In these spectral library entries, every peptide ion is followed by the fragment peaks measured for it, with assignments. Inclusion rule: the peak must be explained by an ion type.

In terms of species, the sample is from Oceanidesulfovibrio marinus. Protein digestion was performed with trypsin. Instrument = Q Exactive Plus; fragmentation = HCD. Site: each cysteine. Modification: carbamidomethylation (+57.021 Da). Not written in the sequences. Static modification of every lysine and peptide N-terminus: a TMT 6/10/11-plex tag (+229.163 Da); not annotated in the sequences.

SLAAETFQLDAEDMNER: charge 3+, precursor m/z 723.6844
101.071 10 <imm Q>,
102.055 5 <imm E>,
120.081 100 <imm F>,
175.119 18 <y(1)>,
201.086 3 <AE internal>,
214.155 4 <QL-CO internal>,
221.128 9 <TF-CO internal>,
229.118 4 <LD internal>,
230.170 8 <tag ion>,
242.149 3 <QL internal>,
249.123 6 <TF internal>,
276.134 17 <FQ internal>,
304.161 4 <y(2)>,
316.114 2 <DAE internal>,
317.201 2 <b(1)>,
357.176 4 <QLD internal>,
377.180 4 <TFQ internal>,
401.177 3 <y(3)-NH3>,
418.204 6 <y(3)>,
430.286 6 <b(2)>,
501.322 18 <b(3)>,
549.244 19 <y(4)>,
572.359 22 <b(4)>,
601.759 4 <y(10)-H2O 2+>,
664.270 18 <y(5)>,
673.410 4 <a(5)>,
701.403 38 <b(5)>,
774.456 2 <a(6)>,
784.439 26 <b(6)-H2O>,
793.313 17 <y(6)>,
802.450 46 <b(6)>,
864.351 25 <y(7)>,
921.525 2 <a(7)>,
931.510 6 <b(7)-H2O>,
949.519 10 <b(7)>,
979.378 38 <y(8)>,
1077.577 7 <b(8)>,
1092.462 21 <y(9)>,
1203.496 5 <y(10)-NH3>,
1220.519 5 <y(10)>
ID confidence: 99%

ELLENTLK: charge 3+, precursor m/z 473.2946
102.055 11 <imm E>,
198.087 3 <NT-H2O internal>,
216.098 3 <NT internal>,
230.170 37 <tag ion>,
343.723 3 <y(4)-H2O 2+>,
359.212 11 <b(1)>,
376.275 100 <y(1)>,
489.359 24 <y(2)>,
585.380 21 <b(3)>,
590.410 4 <y(3)>,
686.435 4 <y(4)-H2O>,
687.427 3 <y(4)-NH3>,
714.423 14 <b(4)>,
828.465 7 <b(5)>,
911.500 2 <b(6)-H2O>
ID confidence: 99%

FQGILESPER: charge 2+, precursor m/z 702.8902
112.087 6 <imm R-NH3>,
120.081 11 <imm F>,
175.119 70 <y(1)>,
230.170 100 <tag ion>,
349.243 12 <a(1)>,
377.238 28 <b(1)>,
384.187 25 <y(3)-NH3>,
401.214 6 <y(3)>,
471.218 6 <y(4)-NH3>,
488.246 43 <y(4)>,
505.297 12 <b(2)>,
562.317 6 <b(3)>,
647.407 6 <a(4)>,
675.401 17 <b(4)>,
693.881 6 <prec-H2O 2+>,
694.373 10 <prec-NH3 2+>,
730.373 7 <y(6)>,
788.484 15 <b(5)>,
900.477 7 <y(8)>,
917.530 31 <b(6)>,
1004.560 15 <b(7)>,
1028.533 7 <y(9)>,
1029.542 8 <y(9) iso1>,
1030.545 10 <y(9) iso2>,
1230.657 9 <b(9)>
ID confidence: 99%

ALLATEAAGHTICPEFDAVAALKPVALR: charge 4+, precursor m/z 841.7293
110.071 51 <imm H>,
120.081 6 <imm F>,
167.093 8 <GH-CO internal>,
175.119 19 <y(1)>,
195.087 7 <GH internal>,
213.087 7 <TE-H2O internal>,
230.170 29 <tag ion>,
231.098 7 <TE internal>,
301.206 6 <b(1)>,
414.290 7 <b(2)>,
489.197 7 <PEFD internal>,
527.375 8 <b(3)>,
555.360 20 <y(5)>,
582.832 35 <b(10) 2+>,
584.391 6 <y(9) 2+>,
598.412 8 <b(4)>,
624.350 33 <b(11)-H2O 2+>,
633.356 55 <b(11) 2+>,
669.444 26 <y(11) 2+>,
680.892 25 <b(12)-H2O 2+>,
689.897 15 <b(12) 2+>,
699.460 7 <b(5)>,
760.906 6 <b(13)-H2O 2+>,
769.913 31 <b(13) 2+>,
779.769 10 <y(19) 3+>,
800.495 9 <y(13) 2+>,
828.509 13 <b(6)>,
837.225 58 <prec-H2O 4+>,
837.475 100 <prec-NH3 4+>,
837.725 84 <prec-NH3 4+ iso1>,
899.540 12 <b(7)>,
912.620 7 <y(6)>,
913.539 57 <y(15) 2+>,
970.576 16 <b(8)>,
984.554 18 <y(16)-H2O 2+>,
993.555 43 <y(16) 2+>,
1014.008 6 <b(17) 2+>,
1027.598 33 <b(9)>,
1096.739 7 <y(8)>,
1100.621 25 <y(18) 2+>,
1167.776 11 <y(9)>
ID confidence: 99%